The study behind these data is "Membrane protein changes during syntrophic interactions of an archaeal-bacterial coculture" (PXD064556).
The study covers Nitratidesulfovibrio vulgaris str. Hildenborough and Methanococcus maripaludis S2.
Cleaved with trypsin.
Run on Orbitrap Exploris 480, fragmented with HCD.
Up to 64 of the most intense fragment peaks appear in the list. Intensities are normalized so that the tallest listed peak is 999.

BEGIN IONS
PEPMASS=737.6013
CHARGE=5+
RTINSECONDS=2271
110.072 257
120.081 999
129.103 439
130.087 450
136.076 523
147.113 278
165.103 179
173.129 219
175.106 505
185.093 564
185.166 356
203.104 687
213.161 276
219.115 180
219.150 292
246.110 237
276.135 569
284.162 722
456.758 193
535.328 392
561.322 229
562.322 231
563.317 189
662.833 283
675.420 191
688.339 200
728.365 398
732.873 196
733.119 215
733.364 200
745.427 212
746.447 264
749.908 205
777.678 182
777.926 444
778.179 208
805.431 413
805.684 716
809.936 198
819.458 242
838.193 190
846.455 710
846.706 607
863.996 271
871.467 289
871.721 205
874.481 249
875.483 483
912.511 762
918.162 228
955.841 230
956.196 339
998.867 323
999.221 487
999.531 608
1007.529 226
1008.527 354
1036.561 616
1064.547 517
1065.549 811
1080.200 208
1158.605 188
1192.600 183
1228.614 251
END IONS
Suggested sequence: TTVFQLEIEEEGKKSTHPVLIWDALFHPYKK
How sure: high
Competing matches: -
Mods: none
Precursor error: +8.2 ppm
Share of listed intensity explained: 33%
Bond coverage: 8 of 30
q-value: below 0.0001
Protein: Large ribosomal subunit protein bL25 (rplY, Q72BR0)
Observed mass: 3682.970 Da
Interpreted peaks: 110.072 -> imm(H) | 120.081 -> imm(F) | 129.103 -> y1-18 | 130.087 -> y1-17 | 136.076 -> imm(Y) | 147.113 -> y1 | 175.106 -> a2 | 185.093 -> b2-18 | 203.104 -> b2 | 284.162 -> b3-18 | 535.328 -> y4 | 819.458 -> y6 | 863.996 -> y14^2+ | 918.162 -> b24^3+ | 955.841 -> b25^3+ | 998.867 -> y25^3+ | 1036.561 -> y26^3+